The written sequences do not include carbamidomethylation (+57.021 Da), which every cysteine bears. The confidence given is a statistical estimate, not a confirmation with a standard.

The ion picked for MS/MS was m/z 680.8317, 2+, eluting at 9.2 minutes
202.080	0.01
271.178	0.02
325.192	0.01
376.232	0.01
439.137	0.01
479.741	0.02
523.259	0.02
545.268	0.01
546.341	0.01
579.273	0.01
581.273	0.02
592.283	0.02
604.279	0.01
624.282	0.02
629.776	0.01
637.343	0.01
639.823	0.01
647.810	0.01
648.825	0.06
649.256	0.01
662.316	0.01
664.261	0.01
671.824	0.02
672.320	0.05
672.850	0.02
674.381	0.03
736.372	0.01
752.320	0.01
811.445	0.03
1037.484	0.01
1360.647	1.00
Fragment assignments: 271.178 [y2-NH3], 479.741 [y8 2+], 523.259 [y9 2+], 592.283 [y11-CH4SO 2+], 624.282 [y11 2+], 648.825 [precursor-CH4SO 2+], 671.824 [precursor-H2O 2+], 672.320 [precursor-NH3 2+], 674.381 [y6], 752.320 [b7-CH4SO], 811.445 [y7], 1360.647 [precursor]
Best hit: LSDSM[+15.9949]HEGTVLR
How sure: very likely
Chemical formula: C55H93N17O21S
Calculated mass: 1359.6453 Da
Share of listed intensity explained: 84%
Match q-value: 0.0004
Protein's organism: Akkermansia muciniphila
Measured neutral mass: 1359.649 Da

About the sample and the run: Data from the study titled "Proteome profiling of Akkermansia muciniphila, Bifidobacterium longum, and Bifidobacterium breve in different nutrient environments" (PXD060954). The sample originates from Akkermansia muciniphila ATCC BAA-835. Sample details: strain: ATCC BAA-835; treatment: monoculture; medium: BHI base medium; material: cell pellet; time: 24 h. The peptides come from proteins digested with trypsin. The data come from timsTOF Pro.